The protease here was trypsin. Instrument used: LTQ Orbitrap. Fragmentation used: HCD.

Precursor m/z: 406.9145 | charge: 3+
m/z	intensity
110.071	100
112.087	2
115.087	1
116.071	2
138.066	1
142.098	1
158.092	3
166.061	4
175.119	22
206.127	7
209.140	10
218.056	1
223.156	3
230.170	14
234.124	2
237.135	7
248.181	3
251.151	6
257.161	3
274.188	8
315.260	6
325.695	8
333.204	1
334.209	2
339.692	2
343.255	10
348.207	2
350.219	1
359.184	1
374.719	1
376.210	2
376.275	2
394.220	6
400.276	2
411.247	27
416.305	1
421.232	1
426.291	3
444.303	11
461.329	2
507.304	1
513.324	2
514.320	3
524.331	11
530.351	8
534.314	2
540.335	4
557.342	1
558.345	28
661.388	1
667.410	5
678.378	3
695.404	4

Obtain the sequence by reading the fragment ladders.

A precursor at m/z 406.9145 with charge 3+ means a neutral mass of 1217.722 Da.

y ions, from the C-terminus, starting at water plus a proton (19.018):
y1 175.119: +156.101 = R
y2 274.188: +99.069 = V
y3 411.247: +137.059 = H
y4 524.331: +113.084 = L/I
y5 661.388: +137.057 = H
Whole peptide (MH+) minus the last y ion: 557.34 = a stretch of undetermined residues

b series | from N-terminus | start H+ (1.007):
b1 343.255: +342.248 = L/I with the terminal +229.16
b2 444.303: +101.048 = T
b3 558.345: +114.042 = N
b4 695.404: +137.059 = H

We match the spectrum to [+229.1629]-ITNHIHVR, calculated mass 1217.720 Da. Note that the steps do not separate L from I.

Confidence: high, 99%
Annotated peaks: immonium H (110.071), immonium R-NH3 (112.087), y1-NH3 (158.092), y1 (175.119), y3++ (206.127), HV-CO internal (209.140), HI-CO internal (223.156), intact tag (230.170), HV internal (237.135), HI internal (251.151), y2-NH3 (257.161), y2 (274.188), a1 (315.260), b4-NH3++ (339.692), b1 (343.255), b4++ (348.207), IHV internal (350.219), y3-NH3 (394.220), y3 (411.247), a2 (416.305), b2-H2O (426.291), b2 (444.303), y4-NH3 (507.304), y4 (524.331), a3 (530.351), b3-H2O (540.335), b3 (558.345), y5 (661.388), a4 (667.410), b4-NH3 (678.378), b4 (695.404)